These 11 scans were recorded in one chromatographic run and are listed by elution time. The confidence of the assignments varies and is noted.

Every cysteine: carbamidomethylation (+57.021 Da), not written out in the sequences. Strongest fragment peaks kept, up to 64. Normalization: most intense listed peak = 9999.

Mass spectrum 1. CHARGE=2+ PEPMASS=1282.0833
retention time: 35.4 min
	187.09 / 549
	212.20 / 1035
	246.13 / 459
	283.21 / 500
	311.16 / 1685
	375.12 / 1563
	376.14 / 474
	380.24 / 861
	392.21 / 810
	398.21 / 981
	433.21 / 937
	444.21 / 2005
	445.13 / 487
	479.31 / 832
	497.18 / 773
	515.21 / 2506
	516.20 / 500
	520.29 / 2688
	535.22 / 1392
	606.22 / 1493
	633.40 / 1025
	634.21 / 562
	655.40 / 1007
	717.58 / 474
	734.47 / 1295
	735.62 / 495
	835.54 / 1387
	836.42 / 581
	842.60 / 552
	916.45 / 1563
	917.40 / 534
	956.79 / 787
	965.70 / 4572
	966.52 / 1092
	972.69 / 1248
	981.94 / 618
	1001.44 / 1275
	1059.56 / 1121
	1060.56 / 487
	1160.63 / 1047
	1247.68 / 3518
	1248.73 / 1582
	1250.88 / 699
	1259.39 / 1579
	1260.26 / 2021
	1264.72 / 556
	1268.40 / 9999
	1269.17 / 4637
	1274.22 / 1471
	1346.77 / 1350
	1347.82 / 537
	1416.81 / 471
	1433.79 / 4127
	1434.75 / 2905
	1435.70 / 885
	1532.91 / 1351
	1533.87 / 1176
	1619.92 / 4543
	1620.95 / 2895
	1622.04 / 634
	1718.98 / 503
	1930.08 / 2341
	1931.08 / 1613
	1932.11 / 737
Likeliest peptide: M(ox)S(-h2o)GECAPNVSVSVSTSHTTISGGGSR (confidence 50%); or M(ox)SGE(-h2o)CAPNVSVSVSTSHTTISGGGSR (confidence 40%)
Too few site-determining ions to place the modification firmly.
Organism: Homo sapiens
Assigned peaks for the first candidate: 965.70 -> y20^2 | 1619.92 -> y17 | 1433.79 -> y15 | 1247.68 -> y13 | 1434.75 -> y15 M+1 | 1620.95 -> y17 M+1 | 520.29 -> y6 | 1930.08 -> y20 | 1931.08 -> y20 M+1 | 1248.73 -> y13 M+1 | 916.45 -> a9 | 606.22 -> a6 | 535.22 -> a5 | 835.54 -> y9 | 1532.91 -> y16 | 1346.77 -> y14 | 734.47 -> y8 | 1001.44 -> y21^2 | 972.69 -> y10 | 1533.87 -> y16 M+1 | 1059.56 -> y11 | 1160.63 -> y12 | 633.40 -> y7 | 433.21 -> y5 | 836.42 -> y9 M+1 | 1347.82 -> y14 M+1 | 1718.98 -> y18 | 735.62 -> y8 M+1 | 1060.56 -> y11 M+1 | 1416.81 -> y15-NH3 | 246.13 -> a3

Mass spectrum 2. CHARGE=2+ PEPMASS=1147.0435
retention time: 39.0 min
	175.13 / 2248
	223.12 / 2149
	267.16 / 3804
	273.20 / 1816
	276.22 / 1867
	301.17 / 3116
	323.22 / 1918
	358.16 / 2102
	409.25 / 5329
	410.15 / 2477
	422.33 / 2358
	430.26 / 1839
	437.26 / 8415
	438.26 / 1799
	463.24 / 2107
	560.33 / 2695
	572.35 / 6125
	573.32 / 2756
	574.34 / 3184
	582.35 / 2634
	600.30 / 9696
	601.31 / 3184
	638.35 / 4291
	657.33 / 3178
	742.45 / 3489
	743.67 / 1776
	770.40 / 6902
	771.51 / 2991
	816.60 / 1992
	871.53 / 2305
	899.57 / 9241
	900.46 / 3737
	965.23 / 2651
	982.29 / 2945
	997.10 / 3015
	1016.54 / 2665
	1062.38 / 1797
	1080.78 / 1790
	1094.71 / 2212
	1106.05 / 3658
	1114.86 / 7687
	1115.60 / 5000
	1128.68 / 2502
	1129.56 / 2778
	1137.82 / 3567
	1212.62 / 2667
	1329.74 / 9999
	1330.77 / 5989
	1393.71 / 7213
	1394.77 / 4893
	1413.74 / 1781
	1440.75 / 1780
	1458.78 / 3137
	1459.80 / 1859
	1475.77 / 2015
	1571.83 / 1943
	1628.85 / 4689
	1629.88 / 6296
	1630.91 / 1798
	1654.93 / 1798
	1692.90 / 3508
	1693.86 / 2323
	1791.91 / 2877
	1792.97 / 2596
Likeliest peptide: GLEHYGLEPTDAEIESEM(ox)KK picked at isotope +1 (confidence 99%)
Chemical formula: C98H154N24O37S; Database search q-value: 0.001; Organism: Trypanosoma brucei; Order taken from the database: G1-E3, P9-D11, A12-E15, S16-E17, M18-K20
Assigned peaks: 600.30 -> b5 | 899.57 -> b8 | 437.26 -> b4 | 1393.71 -> y12 | 770.40 -> b7 | 572.35 -> a5 | 409.25 -> a4 | 1394.77 -> y12 M+1 | 638.35 -> y5 | 900.46 -> b8 M+1 | 1137.82 -> p-H2O^2 | 1692.90 -> y15 | 742.45 -> a7 | 601.31 -> b5 M+1 | 657.33 -> b6 | 997.10 -> y17^2 | 771.51 -> b7 M+1 | 1212.62 -> b11 | 582.35 -> b5-H2O | 422.33 -> y3 | 1693.86 -> y15 M+1 | 871.53 -> a8 or b16^2 | 438.26 -> b4 M+1 | 1654.93 -> b15

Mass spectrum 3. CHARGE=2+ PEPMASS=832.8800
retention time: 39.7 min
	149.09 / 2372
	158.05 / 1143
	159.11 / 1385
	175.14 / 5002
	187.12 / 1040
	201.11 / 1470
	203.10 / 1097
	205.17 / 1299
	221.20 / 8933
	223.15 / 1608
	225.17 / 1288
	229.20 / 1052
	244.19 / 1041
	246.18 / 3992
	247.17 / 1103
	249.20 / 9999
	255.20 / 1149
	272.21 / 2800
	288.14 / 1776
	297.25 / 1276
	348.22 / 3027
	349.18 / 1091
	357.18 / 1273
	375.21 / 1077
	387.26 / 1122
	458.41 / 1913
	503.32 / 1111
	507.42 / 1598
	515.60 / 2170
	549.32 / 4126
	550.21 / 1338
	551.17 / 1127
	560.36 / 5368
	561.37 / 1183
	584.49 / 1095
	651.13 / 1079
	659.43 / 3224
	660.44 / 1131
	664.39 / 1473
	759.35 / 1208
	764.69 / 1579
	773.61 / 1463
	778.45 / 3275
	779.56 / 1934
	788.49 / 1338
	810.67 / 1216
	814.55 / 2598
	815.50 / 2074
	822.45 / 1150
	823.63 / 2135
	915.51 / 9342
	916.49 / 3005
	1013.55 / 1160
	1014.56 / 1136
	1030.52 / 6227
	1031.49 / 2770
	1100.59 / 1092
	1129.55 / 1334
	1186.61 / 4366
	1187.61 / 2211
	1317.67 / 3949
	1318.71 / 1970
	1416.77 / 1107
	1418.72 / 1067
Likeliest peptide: TFVMGVN(deam)HNDYNPR (confidence 75%); or TFVMGVNHN(deam)DYNPR (confidence 20%)
Too few site-determining ions to place the modification firmly.
Assigned peaks for the first candidate: 249.20 -> b2 | 915.51 -> y7 | 221.20 -> a2 | 1030.52 -> y8 | 175.14 -> y1 | 1186.61 -> y10 | 549.32 -> y4 | 1317.67 -> y11 | 778.45 -> y6 | 659.43 -> y11^2 | 348.22 -> b3 | 916.49 -> y7 M+1 | 272.21 -> y2 | 1031.49 -> y8 M+1 | 1187.61 -> y10 M+1 | 1318.71 -> y11 M+1 | 779.56 -> y6 M+1 | 458.41 -> y7^2 | 664.39 -> y5 | 773.61 -> y13-H2O^2 | 550.21 -> y4 M+1 | 1129.55 -> y9 | 255.20 -> y2-NH3 | 1416.77 -> y12

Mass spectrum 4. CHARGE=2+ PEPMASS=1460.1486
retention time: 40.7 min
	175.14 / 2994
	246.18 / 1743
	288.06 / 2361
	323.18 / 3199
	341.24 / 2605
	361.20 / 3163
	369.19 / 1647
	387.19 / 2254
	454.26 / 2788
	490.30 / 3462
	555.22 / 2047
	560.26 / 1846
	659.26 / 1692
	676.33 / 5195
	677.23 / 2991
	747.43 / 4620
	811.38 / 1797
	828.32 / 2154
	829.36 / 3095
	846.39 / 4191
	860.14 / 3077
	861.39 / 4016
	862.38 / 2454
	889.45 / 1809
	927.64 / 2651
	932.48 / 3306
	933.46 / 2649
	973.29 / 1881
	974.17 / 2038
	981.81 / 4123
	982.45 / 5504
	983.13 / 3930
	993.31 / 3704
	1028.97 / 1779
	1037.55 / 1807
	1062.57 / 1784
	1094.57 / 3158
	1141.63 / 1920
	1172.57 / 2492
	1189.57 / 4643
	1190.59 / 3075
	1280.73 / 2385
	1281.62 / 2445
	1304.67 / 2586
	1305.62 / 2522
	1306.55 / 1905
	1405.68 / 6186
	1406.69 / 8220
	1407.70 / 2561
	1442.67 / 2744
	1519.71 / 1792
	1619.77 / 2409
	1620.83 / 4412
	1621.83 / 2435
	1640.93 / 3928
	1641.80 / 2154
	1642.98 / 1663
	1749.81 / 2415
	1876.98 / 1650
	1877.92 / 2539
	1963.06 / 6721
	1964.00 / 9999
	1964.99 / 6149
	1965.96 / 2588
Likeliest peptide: ESAVESNEPVQETITDQEAN(deam)AGEEGER (confidence 75%); or ESAVESNEPVQETITDQEANAGEEGER picked at isotope +1 (confidence 10%); or ESAVESNEPVQETITDQ(deam)EANAGEEGER (confidence 5%)
Either deamidation, or the instrument picked a heavier isotope.
Organism: Trypanosoma brucei
Assigned peaks for the first candidate: 1406.69 -> y13 | 676.33 -> y6 | 747.43 -> y7 | 1620.83 -> y15 | 846.39 -> b8 | 490.30 -> y4 | 361.20 -> y3 | 829.36 -> b8-NH3 | 1190.59 -> y11 | 175.14 -> y1 | 677.23 -> y6 M+1 | 933.46 -> y9 | 1407.70 -> y13 M+1 | 1877.92 -> y17 | 1305.62 -> y12 | 1172.57 -> y11-H2O | 862.38 -> y8 | 1281.62 -> b12-H2O | 1621.83 -> y15 M+1 | 1749.81 -> y16 | 288.06 -> b3 | 387.19 -> b4 | 828.32 -> b8-H2O | 1306.55 -> y12 M+1 | 1037.55 -> y19^2 | 1519.71 -> y14 | 1062.57 -> y10 | 659.26 -> y6-NH3 | 369.19 -> b4-H2O

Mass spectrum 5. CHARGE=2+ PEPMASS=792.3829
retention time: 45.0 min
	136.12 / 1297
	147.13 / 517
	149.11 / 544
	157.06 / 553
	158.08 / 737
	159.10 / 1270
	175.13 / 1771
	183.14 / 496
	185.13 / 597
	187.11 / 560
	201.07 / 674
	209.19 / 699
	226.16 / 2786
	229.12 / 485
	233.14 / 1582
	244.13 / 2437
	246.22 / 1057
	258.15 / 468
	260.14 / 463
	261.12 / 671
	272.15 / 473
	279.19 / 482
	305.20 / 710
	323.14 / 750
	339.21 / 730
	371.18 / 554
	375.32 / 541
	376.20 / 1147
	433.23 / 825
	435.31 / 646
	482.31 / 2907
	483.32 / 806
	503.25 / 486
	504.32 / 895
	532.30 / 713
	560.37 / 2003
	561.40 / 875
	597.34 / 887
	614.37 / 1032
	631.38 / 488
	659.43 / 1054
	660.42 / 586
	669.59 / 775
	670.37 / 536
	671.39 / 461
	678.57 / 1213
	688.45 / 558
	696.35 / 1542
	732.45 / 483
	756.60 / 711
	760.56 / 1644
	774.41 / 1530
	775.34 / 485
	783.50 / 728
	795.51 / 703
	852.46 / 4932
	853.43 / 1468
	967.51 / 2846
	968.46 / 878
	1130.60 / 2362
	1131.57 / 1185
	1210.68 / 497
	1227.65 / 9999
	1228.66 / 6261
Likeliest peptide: LDKPYN(deam)GVVDCFR (confidence 99%)
Chemical formula: C70H106N18O22S; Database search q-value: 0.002; Organism: Trypanosoma brucei; Order taken from the database: L1-D2, C11-F12
Assigned peaks: 1227.65 -> y10 | 1228.66 -> y10 M+1 | 852.46 -> y7 | 482.31 -> y3 | 967.51 -> y8 | 1130.60 -> y9 | 175.13 -> y1 | 696.35 -> y5 | 853.43 -> y7 M+1 | 136.12 -> Imm-Y | 678.57 -> y11^2 | 1131.57 -> y9 M+1 | 614.37 -> y10^2 | 597.34 -> y4 | 968.46 -> y8 M+1 | 483.32 -> y3 M+1 | 158.08 -> y1-NH3 | 339.21 -> b3-H2O | 783.50 -> p-H2O^2 | 305.20 -> y2-NH3 | 795.51 -> y6 | 1210.68 -> y10-NH3 | 229.12 -> b2 | 732.45 -> b6

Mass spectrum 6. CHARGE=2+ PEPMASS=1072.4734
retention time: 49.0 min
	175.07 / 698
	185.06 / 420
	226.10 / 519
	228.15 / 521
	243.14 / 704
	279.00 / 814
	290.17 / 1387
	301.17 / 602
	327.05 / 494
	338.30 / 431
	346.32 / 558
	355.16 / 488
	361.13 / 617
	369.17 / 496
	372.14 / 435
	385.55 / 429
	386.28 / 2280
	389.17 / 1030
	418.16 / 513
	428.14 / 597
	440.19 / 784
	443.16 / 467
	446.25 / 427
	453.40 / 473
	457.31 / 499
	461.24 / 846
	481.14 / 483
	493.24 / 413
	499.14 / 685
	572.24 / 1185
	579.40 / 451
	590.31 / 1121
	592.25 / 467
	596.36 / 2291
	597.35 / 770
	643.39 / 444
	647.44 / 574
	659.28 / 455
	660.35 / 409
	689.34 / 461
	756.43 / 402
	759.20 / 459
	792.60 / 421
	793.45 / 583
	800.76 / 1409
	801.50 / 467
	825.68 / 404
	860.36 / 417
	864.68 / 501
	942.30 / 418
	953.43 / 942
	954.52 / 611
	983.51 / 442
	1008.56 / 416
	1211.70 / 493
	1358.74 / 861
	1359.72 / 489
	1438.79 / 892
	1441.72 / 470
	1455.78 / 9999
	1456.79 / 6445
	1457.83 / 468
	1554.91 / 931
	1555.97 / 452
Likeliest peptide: N(deam)GGACEVPFEENNEPIPNR (confidence 95%)
Chemical formula: C89H134N26O34S; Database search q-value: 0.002; Organism: Trypanosoma brucei; Order taken from the database: N1-A4, N12-E14, P15-I16, P17-N18
Assigned peaks: 1455.78 -> y12 | 1456.79 -> y12 M+1 | 596.36 -> y5 | 386.28 -> y3 | 572.24 -> b6-H2O | 590.31 -> b6 | 953.43 -> y8 | 1554.91 -> y13 | 1438.79 -> y12-NH3 | 1358.74 -> y11 | 461.24 -> b5 | 597.35 -> y5 M+1 | 175.07 -> y1 | 954.52 -> y8 M+1 | 301.17 -> b4 | 369.17 -> y3-NH3 | 1211.70 -> y10 | 1359.72 -> y11 M+1 | 443.16 -> b5-H2O | 689.34 -> b7 | 1555.97 -> y13 M+1 | 579.40 -> y5-NH3

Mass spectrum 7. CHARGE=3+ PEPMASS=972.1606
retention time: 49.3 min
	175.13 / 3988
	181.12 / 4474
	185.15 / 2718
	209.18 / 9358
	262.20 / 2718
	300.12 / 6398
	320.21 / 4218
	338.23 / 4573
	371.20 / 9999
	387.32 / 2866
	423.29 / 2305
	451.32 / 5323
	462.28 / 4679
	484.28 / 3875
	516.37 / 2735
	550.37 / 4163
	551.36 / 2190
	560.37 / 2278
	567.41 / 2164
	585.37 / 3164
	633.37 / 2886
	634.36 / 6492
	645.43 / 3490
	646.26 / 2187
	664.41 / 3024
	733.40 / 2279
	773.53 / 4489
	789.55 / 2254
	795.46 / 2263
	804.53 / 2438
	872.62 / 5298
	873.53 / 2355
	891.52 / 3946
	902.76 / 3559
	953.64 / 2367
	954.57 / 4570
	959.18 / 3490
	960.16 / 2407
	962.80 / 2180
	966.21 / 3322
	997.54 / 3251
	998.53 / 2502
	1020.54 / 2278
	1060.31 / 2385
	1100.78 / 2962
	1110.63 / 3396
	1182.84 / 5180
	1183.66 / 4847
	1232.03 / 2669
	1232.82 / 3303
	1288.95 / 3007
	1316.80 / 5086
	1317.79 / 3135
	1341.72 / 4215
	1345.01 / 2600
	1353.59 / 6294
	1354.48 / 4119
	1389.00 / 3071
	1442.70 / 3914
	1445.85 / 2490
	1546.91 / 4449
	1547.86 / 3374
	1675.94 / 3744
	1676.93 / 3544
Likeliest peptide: HAELVNMSDLKETESEEVVKEEVLR picked at isotope +1 (confidence 99%)
Chemical formula: C123H205N33O46S; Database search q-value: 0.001; Organism: Trypanosoma brucei; Order taken from the database: S8-D9, S15-E16, E17-V18, V23-L24
Assigned peaks: 209.18 -> b2 | 1353.59 -> y23^2 | 451.32 -> b4 | 872.62 -> y7 | 1182.84 -> y20^2 | 1316.80 -> y11 | 338.23 -> b3 | 773.53 -> y6 | 181.12 -> a2 | 1546.91 -> y13 | 320.21 -> b3-H2O | 550.37 -> b5 | 175.13 -> y1 | 1675.94 -> y14 | 902.76 -> y15^2 | 1676.93 -> y14 M+1 | 645.43 -> y5 | 959.18 -> y16^2 | 1110.63 -> b10 | 1547.86 -> y13 M+1 | 966.21 -> p-H2O^3 | 997.54 -> b9 | 1317.79 -> y11 M+1 | 1389.00 -> y24^2 | 664.41 -> b6 | 1288.95 -> y22^2 | 1100.78 -> y9 | 387.32 -> y3 | 516.37 -> y4 | 1232.03 -> y21^2 | 998.53 -> b9 M+1 | 1445.85 -> y12 | 1060.31 -> y18^2 | 953.64 -> y8-H2O | 873.53 -> y7 M+1 | 423.29 -> a4 | 795.46 -> b7

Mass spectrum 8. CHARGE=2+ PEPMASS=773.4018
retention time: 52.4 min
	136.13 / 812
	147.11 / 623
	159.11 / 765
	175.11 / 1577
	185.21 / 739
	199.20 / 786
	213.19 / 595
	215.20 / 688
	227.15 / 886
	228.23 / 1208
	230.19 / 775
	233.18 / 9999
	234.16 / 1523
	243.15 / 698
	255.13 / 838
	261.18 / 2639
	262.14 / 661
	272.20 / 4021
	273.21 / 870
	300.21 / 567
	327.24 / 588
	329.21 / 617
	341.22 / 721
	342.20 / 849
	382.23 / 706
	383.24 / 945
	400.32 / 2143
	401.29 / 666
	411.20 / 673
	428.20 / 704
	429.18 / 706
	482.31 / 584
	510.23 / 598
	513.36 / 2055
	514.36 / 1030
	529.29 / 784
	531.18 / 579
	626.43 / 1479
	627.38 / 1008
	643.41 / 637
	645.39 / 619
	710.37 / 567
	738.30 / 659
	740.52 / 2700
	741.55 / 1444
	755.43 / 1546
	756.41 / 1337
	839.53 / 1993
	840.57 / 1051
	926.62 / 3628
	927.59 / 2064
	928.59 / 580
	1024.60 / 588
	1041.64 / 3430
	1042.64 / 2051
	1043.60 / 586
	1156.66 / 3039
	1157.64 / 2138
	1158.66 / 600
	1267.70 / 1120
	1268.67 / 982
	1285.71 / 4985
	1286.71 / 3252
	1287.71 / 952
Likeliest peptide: FIEDN(deam)SVNLLQPR (confidence 70%); or FIEDNSVN(deam)LLQPR (confidence 25%)
Too few site-determining ions to place the modification firmly.
Organism: Trypanosoma brucei
Assigned peaks for the first candidate: 233.18 -> a2 | 1285.71 -> y11 | 272.20 -> y2 | 926.62 -> y8 | 1041.64 -> y9 | 1286.71 -> y11 M+1 | 1156.66 -> y10 | 740.52 -> y6 | 261.18 -> b2 | 400.32 -> y3 | 1157.64 -> y10 M+1 | 927.59 -> y8 M+1 | 513.36 -> y4 | 1042.64 -> y9 M+1 | 839.53 -> y7 | 175.11 -> y1 | 626.43 -> y5 | 741.55 -> y6 M+1 | 1267.70 -> y11-H2O | 840.57 -> y7 M+1 | 383.24 -> y3-NH3 | 255.13 -> y2-NH3 | 382.23 -> y3-H2O | 243.15 -> b2-H2O | 401.29 -> y3 M+1 | 643.41 -> y11^2 | 1024.60 -> y9-NH3

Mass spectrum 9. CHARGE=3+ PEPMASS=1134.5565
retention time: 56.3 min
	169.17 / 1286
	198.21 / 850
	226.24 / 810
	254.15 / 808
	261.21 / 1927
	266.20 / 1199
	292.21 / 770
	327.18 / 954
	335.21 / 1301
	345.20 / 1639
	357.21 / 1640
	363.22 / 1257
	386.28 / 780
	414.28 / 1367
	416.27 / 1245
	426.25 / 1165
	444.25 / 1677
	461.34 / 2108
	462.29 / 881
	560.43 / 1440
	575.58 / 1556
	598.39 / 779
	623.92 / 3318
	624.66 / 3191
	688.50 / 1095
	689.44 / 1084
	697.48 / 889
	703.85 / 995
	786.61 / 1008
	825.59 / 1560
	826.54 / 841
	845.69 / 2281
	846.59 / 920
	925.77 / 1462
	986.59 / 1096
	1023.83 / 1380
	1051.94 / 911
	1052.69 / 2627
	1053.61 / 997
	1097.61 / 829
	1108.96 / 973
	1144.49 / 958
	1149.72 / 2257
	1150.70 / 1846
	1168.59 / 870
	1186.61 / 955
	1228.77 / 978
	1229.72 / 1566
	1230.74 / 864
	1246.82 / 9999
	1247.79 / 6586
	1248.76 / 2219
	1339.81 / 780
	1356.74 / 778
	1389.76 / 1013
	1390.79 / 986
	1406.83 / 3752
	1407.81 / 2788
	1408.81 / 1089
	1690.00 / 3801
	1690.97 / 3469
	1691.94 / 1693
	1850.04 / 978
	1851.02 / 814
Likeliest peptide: ASGFAGSM(ox)FGSVALGSVCPSLCPPGGIHQVT(-h2o)INK (confidence 15%); or ASGFAGSM(ox)FGSVALGS(-h2o)VCPSLCPPGGIHQVTINK (confidence 10%); or ASGFAGSM(ox)FGSVALGSVCPS(-h2o)LCPPGGIHQVTINK (confidence 5%)
Too few site-determining ions to place the modification firmly.
Assigned peaks for the first candidate: 261.21 -> y2 | 357.21 -> y3-NH3 | 345.20 -> b4-H2O | 1023.83 -> y19^2 | 335.21 -> a4 | 363.22 -> b4 | 416.27 -> b5-H2O | 1108.96 -> y21^2 | 1144.49 -> y22^2 | 1186.61 -> b13 | 1051.94 -> y20^2 | 1168.59 -> b13-H2O or b24-H2O^2 | 198.21 -> b3-H2O | 1097.61 -> b12-H2O | 1356.74 -> b15

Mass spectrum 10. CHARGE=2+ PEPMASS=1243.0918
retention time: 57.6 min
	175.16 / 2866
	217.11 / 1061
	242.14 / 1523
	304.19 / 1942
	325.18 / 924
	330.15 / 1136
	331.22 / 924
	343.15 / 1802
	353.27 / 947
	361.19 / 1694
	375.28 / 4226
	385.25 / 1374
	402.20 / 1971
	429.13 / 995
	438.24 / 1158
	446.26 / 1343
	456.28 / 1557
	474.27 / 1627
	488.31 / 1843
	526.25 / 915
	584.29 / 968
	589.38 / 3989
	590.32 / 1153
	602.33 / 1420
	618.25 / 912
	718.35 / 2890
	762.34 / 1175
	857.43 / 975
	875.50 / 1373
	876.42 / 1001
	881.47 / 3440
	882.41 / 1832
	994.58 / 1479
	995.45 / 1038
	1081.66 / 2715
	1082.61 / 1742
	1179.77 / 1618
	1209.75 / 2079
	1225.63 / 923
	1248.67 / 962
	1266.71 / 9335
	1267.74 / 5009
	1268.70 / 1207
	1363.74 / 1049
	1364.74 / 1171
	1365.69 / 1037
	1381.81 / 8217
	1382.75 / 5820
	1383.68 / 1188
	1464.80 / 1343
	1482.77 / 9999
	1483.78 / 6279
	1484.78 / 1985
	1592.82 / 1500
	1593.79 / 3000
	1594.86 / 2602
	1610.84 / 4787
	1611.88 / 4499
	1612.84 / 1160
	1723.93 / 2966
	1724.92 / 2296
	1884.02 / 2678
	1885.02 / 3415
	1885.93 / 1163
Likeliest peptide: GSSELQCLQTN(deam)GQSLYETIAER (confidence 95%)
Chemical formula: C102H165N29O41S; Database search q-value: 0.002; Organism: Trypanosoma brucei; Order taken from the database: G1-E4
Assigned peaks: 1482.77 -> y13 | 1266.71 -> y11 | 1381.81 -> y12 | 1483.78 -> y13 M+1 | 1382.75 -> y12 M+1 | 1267.74 -> y11 M+1 | 1610.84 -> y14 | 1611.88 -> y14 M+1 | 375.28 -> y3 | 589.38 -> y5 | 881.47 -> y7 | 1885.02 -> y16 M+1 | 1593.79 -> y14-NH3 | 1723.93 -> y15 | 718.35 -> y6 | 175.16 -> y1 | 1081.66 -> y9 | 1884.02 -> y16 | 1594.86 -> y14-NH3 M+1 | 1724.92 -> y15 M+1 | 1209.75 -> y10 | 304.19 -> y2 | 488.31 -> y4 | 882.41 -> y7 M+1 | 343.15 -> b4-H2O | 1082.61 -> y9 M+1 | 361.19 -> b4 | 474.27 -> b5 | 456.28 -> b5-H2O | 1592.82 -> y14-H2O | 994.58 -> y8 | 602.33 -> b6 | 875.50 -> b8 | 446.26 -> a5 | 1464.80 -> y13-H2O | 762.34 -> b7 | 1364.74 -> y12-NH3 | 590.32 -> y5 M+1 | 1363.74 -> y12-H2O | 995.45 -> y8 M+1 | 1365.69 -> y12-NH3 M+1 | 857.43 -> b8-H2O | 584.29 -> b6-H2O | 1248.67 -> y11-H2O or a12

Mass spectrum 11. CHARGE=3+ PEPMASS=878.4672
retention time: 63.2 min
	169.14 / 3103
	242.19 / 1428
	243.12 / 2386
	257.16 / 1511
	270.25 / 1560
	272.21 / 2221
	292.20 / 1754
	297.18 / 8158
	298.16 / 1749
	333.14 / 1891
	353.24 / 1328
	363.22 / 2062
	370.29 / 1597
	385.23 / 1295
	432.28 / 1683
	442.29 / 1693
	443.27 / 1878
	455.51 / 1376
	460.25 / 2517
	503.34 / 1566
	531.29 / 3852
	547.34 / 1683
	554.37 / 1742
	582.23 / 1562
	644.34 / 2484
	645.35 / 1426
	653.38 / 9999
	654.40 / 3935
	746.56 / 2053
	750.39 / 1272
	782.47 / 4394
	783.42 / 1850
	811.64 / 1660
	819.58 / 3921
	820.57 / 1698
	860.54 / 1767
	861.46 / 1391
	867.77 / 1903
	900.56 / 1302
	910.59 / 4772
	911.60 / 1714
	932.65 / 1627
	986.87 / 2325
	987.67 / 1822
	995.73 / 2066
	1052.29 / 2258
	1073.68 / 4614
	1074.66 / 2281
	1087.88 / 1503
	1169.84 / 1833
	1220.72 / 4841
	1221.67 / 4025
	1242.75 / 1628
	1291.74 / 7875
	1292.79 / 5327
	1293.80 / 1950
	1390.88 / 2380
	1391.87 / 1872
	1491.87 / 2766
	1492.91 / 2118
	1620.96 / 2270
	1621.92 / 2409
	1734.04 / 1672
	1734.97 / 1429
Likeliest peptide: PAQYAIQQLETVAFYKEPLGNPR (confidence 99%)
Chemical formula: C121H185N31O35; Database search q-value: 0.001; Organism: Trypanosoma brucei; Order taken from the database: P1-A2, P18-L19, G20-N21, P22-R23
Assigned peaks: 653.38 -> y6 | 297.18 -> b3 | 1291.74 -> y11 | 1292.79 -> y11 M+1 | 1220.72 -> y10 | 910.59 -> y8 | 1073.68 -> y9 | 782.47 -> y7 | 1221.67 -> y10 M+1 | 654.40 -> y6 M+1 | 531.29 -> b5 | 169.14 -> b2 | 1491.87 -> y13 | 460.25 -> b4 | 644.34 -> b6 | 1621.92 -> y14 M+1 | 1390.88 -> y12 | 1074.66 -> y9 M+1 | 1620.96 -> y14 | 1052.29 -> y18^2 | 272.21 -> y2 | 1492.91 -> y13 M+1 | 995.73 -> y17^2 | 746.56 -> y13^2 | 867.77 -> y15^2 | 443.27 -> y4 | 1391.87 -> y12 M+1 | 783.42 -> y7 M+1 | 911.60 -> y8 M+1 | 442.29 -> b4-H2O | 432.28 -> a4 | 1734.04 -> y15 | 503.34 -> a5 | 1087.88 -> y19^2 | 1734.97 -> y15 M+1 | 900.56 -> b8

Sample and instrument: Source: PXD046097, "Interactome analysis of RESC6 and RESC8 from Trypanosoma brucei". Organism(s): Trypanosoma brucei. The study asks how the organizer protein RESC14 shapes protein interactions within the RNA editing substrate binding complex in Trypanosoma brucei mitochondria. RESC6 and RESC8 were TurboID-tagged in a RESC14 RNAi background, biotinylated mitochondrial proteins were pulled down with streptavidin, and the parental 29-13 cells served as the negative control. Recorded for this sample: strain: procyclic form 29-13; material: mitochondrial extract; extract: streptavidin pulldown of biotinylated proteins; genotype: parental (no TurboID). Digested with trypsin. The peptide ions were fragmented by HCD; the mass spectrometer was Orbitrap Fusion Lumos. Fragment tolerance: 0.5 m/z.